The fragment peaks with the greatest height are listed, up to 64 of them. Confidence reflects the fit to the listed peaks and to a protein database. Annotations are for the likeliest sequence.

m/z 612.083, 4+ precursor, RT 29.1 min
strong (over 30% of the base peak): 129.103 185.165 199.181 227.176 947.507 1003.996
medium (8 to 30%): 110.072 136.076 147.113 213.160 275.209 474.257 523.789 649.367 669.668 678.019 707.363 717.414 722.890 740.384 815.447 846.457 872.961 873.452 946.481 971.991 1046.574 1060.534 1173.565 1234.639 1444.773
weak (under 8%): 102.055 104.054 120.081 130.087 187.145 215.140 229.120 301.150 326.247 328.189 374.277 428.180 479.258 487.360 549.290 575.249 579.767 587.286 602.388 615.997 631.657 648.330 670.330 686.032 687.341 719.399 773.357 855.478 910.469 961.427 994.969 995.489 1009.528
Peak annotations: 147.11 = y1 +K, 275.21 = y2 +K, 374.28 = y3 +V, 487.36 = y4 +I, 602.39 = y5 +D, 717.41 = y6 +D, 846.46 = y7 +E, 947.51 = y8 +T, 474.26 = y8(2+), 1046.57 = y9 +V, 523.79 = y9(2+), 1234.64 = y11 +GM, 1444.77 = y13 +PI, 722.89 = y13(2+), 815.45 = y15(2+) +GK, 872.96 = y16(2+) +D, 946.48 = y17(2+) +M[+15.9949], 1004.00 = y18(2+) +D, 669.67 = y18(3+), 1060.53 = y19(2+) +L, 707.36 = y19(3+), 740.38 = y20(3+) +V, 227.18 = b2 +LI, 326.25 = b3 +V, 129.10 = y1-H2O, 130.09 = y1-NH3, 971.99 = y18-CH4SO(2+), 995.49 = y18-NH3(2+), 199.18 = a2, 185.17 = internal IV-CO, 213.16 = internal IV, 229.12 = internal LD, 301.15 = internal DGK, 328.19 = internal VLD, 102.06 = imm. E, 104.05 = imm. M
Proposed sequence: LIVLDM[+15.9949]DGKPIGMVTEDDIVKK
Confidence: 0.99
PTMs: oxidation on M6
Calculated mass: 2444.2906 Da
Cleavages seen: 17 of 21
Taxon: Methanococcus maripaludis
Residues the ladder does not order: G8-K9, P10-I11, G12-M13

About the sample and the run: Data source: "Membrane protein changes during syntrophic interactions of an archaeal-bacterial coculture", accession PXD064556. The study's record names Nitratidesulfovibrio vulgaris str. Hildenborough and Methanococcus maripaludis S2. Enzyme used for proteolysis: trypsin. MS/MS on Orbitrap Exploris 480, fragmentation by HCD.